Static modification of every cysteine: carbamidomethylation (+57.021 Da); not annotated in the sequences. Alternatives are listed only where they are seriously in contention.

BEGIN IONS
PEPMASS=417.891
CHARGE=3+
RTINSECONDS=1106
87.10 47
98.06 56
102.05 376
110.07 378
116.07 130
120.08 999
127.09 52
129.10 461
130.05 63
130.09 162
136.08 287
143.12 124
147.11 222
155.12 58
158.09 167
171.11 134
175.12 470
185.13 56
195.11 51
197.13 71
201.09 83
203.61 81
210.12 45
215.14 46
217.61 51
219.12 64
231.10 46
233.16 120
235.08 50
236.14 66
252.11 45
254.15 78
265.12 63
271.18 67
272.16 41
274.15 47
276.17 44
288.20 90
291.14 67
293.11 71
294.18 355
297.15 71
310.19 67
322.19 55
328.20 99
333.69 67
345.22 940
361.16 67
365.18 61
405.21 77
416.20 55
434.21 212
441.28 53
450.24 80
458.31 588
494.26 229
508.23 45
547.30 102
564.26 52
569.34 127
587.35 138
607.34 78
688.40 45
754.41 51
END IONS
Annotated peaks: 175.12 = y1 +R, 288.20 = y2 +L, 345.22 = y3 +G, 458.31 = y4 +L, 587.35 = y5 +E, 294.18 = y5++, 688.40 = y6 +T, 272.16 = b2 +[Acetyl]-TK, 158.09 = y1-NH3, 271.18 = y2-NH3, 328.20 = y3-NH3, 441.28 = y4-NH3, 569.34 = y5-H2O, 254.15 = b2-H2O, 116.07 = a1, 102.05 = imm(E), 136.08 = imm(Y)
Proposed peptide: [Acetyl]-TKYETELGLR
Confidence: leaning
Could also be: TK[Acetyl]YETELGLR [doubtful]
Same sequence; the site is what is uncertain.

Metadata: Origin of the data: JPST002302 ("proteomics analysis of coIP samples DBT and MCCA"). The sample derives from Mus musculus. The sample: treatment: anti-MCCA antibody pull-down. Digestion was done with trypsin. MS instrument: Q Exactive | fragmentation: HCD.